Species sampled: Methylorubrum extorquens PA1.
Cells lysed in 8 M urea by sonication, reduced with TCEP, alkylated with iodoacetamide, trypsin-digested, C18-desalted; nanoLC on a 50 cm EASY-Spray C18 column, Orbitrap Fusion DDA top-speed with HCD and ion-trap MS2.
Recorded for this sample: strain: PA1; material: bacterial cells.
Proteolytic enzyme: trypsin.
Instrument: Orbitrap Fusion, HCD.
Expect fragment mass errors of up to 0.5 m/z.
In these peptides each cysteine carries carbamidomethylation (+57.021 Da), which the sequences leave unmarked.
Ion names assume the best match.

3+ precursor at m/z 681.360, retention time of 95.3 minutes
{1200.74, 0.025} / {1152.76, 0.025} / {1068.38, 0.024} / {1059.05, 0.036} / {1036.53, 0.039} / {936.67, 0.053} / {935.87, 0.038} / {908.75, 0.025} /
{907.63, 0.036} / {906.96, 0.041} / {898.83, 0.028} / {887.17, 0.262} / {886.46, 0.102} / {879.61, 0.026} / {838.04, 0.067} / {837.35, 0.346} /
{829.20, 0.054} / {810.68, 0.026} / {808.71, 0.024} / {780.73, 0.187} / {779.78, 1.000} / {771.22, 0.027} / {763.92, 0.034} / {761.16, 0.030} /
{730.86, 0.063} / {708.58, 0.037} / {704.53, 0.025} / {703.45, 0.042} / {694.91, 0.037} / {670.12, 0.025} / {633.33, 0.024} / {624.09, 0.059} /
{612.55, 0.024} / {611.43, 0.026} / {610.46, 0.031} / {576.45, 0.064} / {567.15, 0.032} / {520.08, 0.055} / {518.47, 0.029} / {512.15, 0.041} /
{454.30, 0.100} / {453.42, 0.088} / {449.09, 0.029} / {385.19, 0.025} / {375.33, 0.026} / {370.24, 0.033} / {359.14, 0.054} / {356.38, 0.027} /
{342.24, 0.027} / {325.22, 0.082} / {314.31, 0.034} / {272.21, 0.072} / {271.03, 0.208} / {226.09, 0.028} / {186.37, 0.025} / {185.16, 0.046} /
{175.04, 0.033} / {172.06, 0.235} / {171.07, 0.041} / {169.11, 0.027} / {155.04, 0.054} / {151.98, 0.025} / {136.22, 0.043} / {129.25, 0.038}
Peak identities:
y1: 175.04
y3: 359.14
y8(2+): 453.42
y13(2+): 730.86
y14(2+): 779.78
y15(2+): 837.35
y16(2+): 886.46
b2: 172.06
b3: 271.03
b4: 370.24
b2-NH3: 155.04
Plausible peptides: {"GNVVDPVDLIDRFGADALR": "99%"}
PTMs: none; Molecular formula: C89H144N26O29; Calculated monoisotopic mass: 2041.0593 Da; Matched intensity: 48%; Cleavages seen: 8 of 18; Taxon: Methylorubrum extorquens; Residues the ladder does not order: G1-N2, V7-D11, R12-D16, A17-L18